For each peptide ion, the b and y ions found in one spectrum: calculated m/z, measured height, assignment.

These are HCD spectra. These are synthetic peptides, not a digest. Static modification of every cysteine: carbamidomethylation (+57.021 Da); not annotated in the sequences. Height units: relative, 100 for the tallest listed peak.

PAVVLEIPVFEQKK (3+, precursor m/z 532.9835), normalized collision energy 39
268.166 100.0 b3
875.499 81.3 y7
679.377 80.3 y5
367.234 79.7 b4
169.097 70.3 b2
609.361 64.0 b6
438.253 47.3 y7²⁺
480.318 42.4 b5
778.446 32.8 y6
147.113 24.1 y1
275.208 21.5 y2
403.266 19.7 y3
532.309 18.1 y4
722.445 11.1 b7
340.192 9.4 y5²⁺
988.583 4.8 y8
1230.709 2.9 y10

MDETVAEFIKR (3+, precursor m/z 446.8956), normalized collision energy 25
604.320 100.0 y10²⁺
546.806 37.4 y9²⁺
763.446 26.8 y6
482.285 25.3 y8²⁺
247.075 17.5 b2
431.761 14.5 y7²⁺
692.409 11.6 y5
563.366 11.1 y4
382.227 10.6 y6²⁺
862.515 7.8 y7
175.119 6.6 y1
416.298 4.7 y3
282.187 4.5 y4²⁺
963.562 4.3 y8
303.214 3.9 y2
376.117 2.5 b3
346.708 2.0 y5²⁺
477.165 1.3 b4
576.233 0.4 b5
647.271 0.4 b6
776.313 0.2 b7
208.653 0.2 y3²⁺

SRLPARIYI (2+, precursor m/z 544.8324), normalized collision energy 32
732.440 100.0 y6
845.524 62.8 y7
341.211 38.6 b6²⁺
244.140 30.2 b2
295.165 24.1 y2
479.285 23.5 b8²⁺
366.724 13.7 y6²⁺
357.224 12.8 b3
132.102 10.5 y1
397.753 8.2 b7²⁺
525.314 7.0 b5
501.316 6.9 y8²⁺
635.388 5.8 y5
423.266 3.8 y7²⁺
564.350 2.3 y4
263.161 1.2 b5²⁺

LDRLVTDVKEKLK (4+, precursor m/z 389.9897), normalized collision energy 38
385.219 100.0 b3
517.334 66.5 y4
645.429 52.4 y5
147.113 49.4 y1
260.197 43.1 y2
585.330 39.5 b10²⁺
498.303 27.9 b4
372.753 26.8 y6²⁺
388.292 26.2 y3
323.218 20.4 y5²⁺
597.372 9.4 b5
744.498 6.2 y6
813.446 6.0 b7
193.113 5.3 b3²⁺
480.790 5.3 y8²⁺
430.266 4.4 y7²⁺
229.118 4.0 b2
859.525 3.4 y7
481.956 2.7 y12³⁺
649.377 1.9 b11²⁺
960.572 1.6 y8
249.655 1.4 b4²⁺
698.420 1.3 b6

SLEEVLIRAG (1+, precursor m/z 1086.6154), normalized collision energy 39
459.209 100.0 b4
201.123 69.1 b2
330.166 61.5 b3
558.277 38.8 b5
628.414 26.7 y6
757.457 18.6 y7
303.178 14.9 y3
671.361 10.9 b6
940.546 10.6 b8
416.262 9.3 y4
529.346 8.0 y5
1011.583 2.2 b9
886.499 1.8 y8
999.583 1.7 y9
147.076 1.1 y2

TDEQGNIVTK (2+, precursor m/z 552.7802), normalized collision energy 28
631.377 100.0 y6
217.082 77.8 b2
888.479 74.5 y8
759.436 50.3 y7
248.160 42.2 y2
147.113 28.1 y1
347.229 26.9 y3
346.124 25.8 b3
1003.505 17.2 y9
460.313 9.4 y4
474.183 8.0 b4
444.743 8.0 y8²⁺
574.356 7.9 y5
758.332 5.7 b7
857.400 4.3 b8
380.222 4.0 y7²⁺
502.256 3.9 y9²⁺
645.247 2.2 b6

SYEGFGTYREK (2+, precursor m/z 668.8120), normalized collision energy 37
957.479 100.0 y8
753.389 95.8 y6
251.103 83.8 b2
1086.521 60.0 y9
900.457 28.2 y7
625.296 25.3 y10²⁺
595.320 22.7 y4
696.367 18.6 y5
432.257 10.7 y3
479.243 9.5 y8²⁺
380.145 9.3 b3
450.732 7.4 y7²⁺
377.198 7.2 y6²⁺
437.167 6.4 b4
147.113 6.0 y1
543.764 5.7 y9²⁺
276.155 4.5 y2
348.687 2.8 y5²⁺
1061.469 1.1 b9
1249.585 0.4 y10
584.235 0.3 b5

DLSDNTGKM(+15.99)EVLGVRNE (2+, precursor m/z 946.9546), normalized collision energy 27
889.441 100.0 y16²⁺
574.294 70.6 y5
687.378 58.6 y6
731.870 54.2 y13²⁺
418.204 46.2 y3
832.899 42.8 y15²⁺
873.428 32.4 b16²⁺
1062.525 28.7 y9
786.447 24.9 y7
1247.641 24.8 y11
789.383 24.1 y14²⁺
816.406 21.8 b15²⁺
229.118 16.7 b2
646.268 15.5 b6
1348.689 12.5 y12
674.848 11.5 y12²⁺
545.220 10.7 b5
978.420 10.5 b9
1206.531 10.2 b11
517.273 9.3 y4
316.150 8.6 b3

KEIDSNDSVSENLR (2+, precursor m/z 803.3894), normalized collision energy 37
804.421 100.0 y7
1120.523 87.0 y10
1235.550 63.6 y11
1348.634 58.2 y12
618.321 37.3 y5
1033.491 30.9 y9
919.448 30.6 y8
175.119 30.2 y1
1477.677 30.2 y13
402.246 27.7 y3
258.145 22.1 b2
371.229 22.0 b3
717.389 18.5 y6
486.256 14.1 b4
531.289 9.7 y4
288.203 8.0 y2
802.358 3.4 b7
988.458 3.3 b9
573.288 2.7 b5
687.331 2.2 b6

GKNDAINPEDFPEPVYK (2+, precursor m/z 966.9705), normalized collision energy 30
1220.583 100.0 y10
1334.626 61.3 y11
506.297 56.0 y4
732.393 37.3 y6
599.315 36.5 b6
879.461 34.4 y7
713.358 33.8 b7
310.176 31.0 y2
1054.480 16.4 b10
486.231 16.1 b5
1427.644 15.8 b13
415.194 14.7 b4
1447.710 14.5 y12
1201.548 13.1 b11
186.124 12.9 b2
994.488 10.7 y8
1518.747 7.3 y13
147.113 6.1 y1
300.167 5.9 b3
1123.531 5.5 y9
1623.765 4.9 b15
939.453 4.1 b9
1633.774 4.1 y14
1747.817 1.9 y15
635.340 1.8 y5
812.386 1.6 b15²⁺
893.918 1.5 b16²⁺
610.795 1.4 y10²⁺
810.410 1.4 b8
1298.601 1.1 b12
667.817 1.1 y11²⁺
762.852 1.0 b14²⁺

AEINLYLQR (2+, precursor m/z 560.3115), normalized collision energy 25
806.452 100.0 y6
579.325 98.1 y4
201.087 63.2 b2
919.536 59.7 y7
692.409 24.3 y5
416.262 23.4 y3
460.272 16.2 y7²⁺
175.119 13.6 y1

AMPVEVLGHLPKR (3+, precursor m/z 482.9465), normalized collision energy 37
400.267 100.0 y3
175.119 91.4 y1
707.431 85.7 y6
820.515 61.1 y7
524.817 43.8 y9²⁺
513.351 38.4 y4
1048.626 38.0 y9
574.351 35.8 y10²⁺
410.761 28.4 y7²⁺
203.085 28.3 b2
919.584 27.6 y8
650.410 24.7 y5
622.877 19.6 y11²⁺
460.295 19.5 y8²⁺
354.219 18.6 y6²⁺
325.708 16.1 y5²⁺
1147.695 7.5 y10
303.214 4.1 y2